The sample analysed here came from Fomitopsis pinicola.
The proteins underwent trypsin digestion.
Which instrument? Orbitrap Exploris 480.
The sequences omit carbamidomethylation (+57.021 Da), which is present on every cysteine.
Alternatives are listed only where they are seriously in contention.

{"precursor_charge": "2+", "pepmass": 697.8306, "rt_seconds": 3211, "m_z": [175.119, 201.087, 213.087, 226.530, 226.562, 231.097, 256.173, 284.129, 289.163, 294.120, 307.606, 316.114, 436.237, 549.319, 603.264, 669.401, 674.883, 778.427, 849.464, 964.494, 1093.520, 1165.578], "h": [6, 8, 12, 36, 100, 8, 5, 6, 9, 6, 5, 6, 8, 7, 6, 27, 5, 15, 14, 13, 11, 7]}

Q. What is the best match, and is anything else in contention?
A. ETAEDATQIFGGR (very strong)

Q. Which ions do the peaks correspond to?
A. 778.427 (y_7), 849.464 (y_8), 964.494 (y_9), 213.087 (b_2-18), 1093.520 (y_10), 289.163 (y_3), 231.097 (b_2), 436.237 (y_4), 549.319 (y_5), 284.129 (b_3-18), 175.119 (y_1), 316.114 (int AED)

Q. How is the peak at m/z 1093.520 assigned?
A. The ion at m/z 1093.520 is y_10, corresponding to the last 10 residues (EDATQIFGGR), charge 1+.

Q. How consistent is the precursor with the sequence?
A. Theoretical m/z 697.8310; mass error -0.5 ppm.

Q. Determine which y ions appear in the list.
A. y1, y3, y4, y5, y7, y8, y9 and y10.